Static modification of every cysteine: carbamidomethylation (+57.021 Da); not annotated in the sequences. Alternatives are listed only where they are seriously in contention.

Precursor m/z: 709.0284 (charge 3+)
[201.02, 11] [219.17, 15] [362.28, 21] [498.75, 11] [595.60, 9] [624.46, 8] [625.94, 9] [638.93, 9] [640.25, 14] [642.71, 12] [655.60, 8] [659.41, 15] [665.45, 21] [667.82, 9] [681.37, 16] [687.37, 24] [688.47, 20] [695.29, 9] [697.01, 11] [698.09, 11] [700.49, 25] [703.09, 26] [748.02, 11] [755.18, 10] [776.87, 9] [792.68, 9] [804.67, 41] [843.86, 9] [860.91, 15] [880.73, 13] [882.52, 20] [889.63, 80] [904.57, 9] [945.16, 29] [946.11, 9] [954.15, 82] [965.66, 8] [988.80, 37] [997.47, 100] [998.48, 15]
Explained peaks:
219.17,b(2)
362.28,y(3)
640.25,y(5)
703.09,precursor-H2O^3
755.18,y(13)^2
804.67,y(14)^2
860.91,y(15)^2
880.73,y(16)-H2O^2
882.52,y(7)
889.63,y(16)^2
954.15,y(17)^2
988.80,y(18)-H2O^2
997.47,y(18)^2
Match: MSEGIVRLQAGTNKYDSQK
Confidence: confident, 99%
Modified residues: none | Precursor mass error: +0.0 ppm | Explained intensity: 58% | Bond coverage: 9 of 18 | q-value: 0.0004 | From protein: Protein unc-87 (unc-87, P37806) | Position in protein: 333-351 | Protein's organism: Caenorhabditis elegans | Residues the ladder does not order: R7-T12, N13-K14, Y15-D16, S17-K19

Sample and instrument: The material is from Caenorhabditis elegans. Young adult worms homogenized in NP-40 lysis buffer, Benzonase-treated; insoluble pellet washed, amyloids recovered in water washes and salted out with 200 mM NaCl; trypsin and chymotrypsin digestion; Orbitrap Fusion Lumos LC-MS/MS. Sample details: strain: N2; genotype: wild type; material: whole worms; time: young adult; extract: amyloid enrichment (water-recovered, NaCl-precipitated insoluble fraction). Protease: trypsin. Which instrument and fragmentation? Orbitrap Fusion Lumos and HCD. Fragment m/z values are accurate only to about 0.5.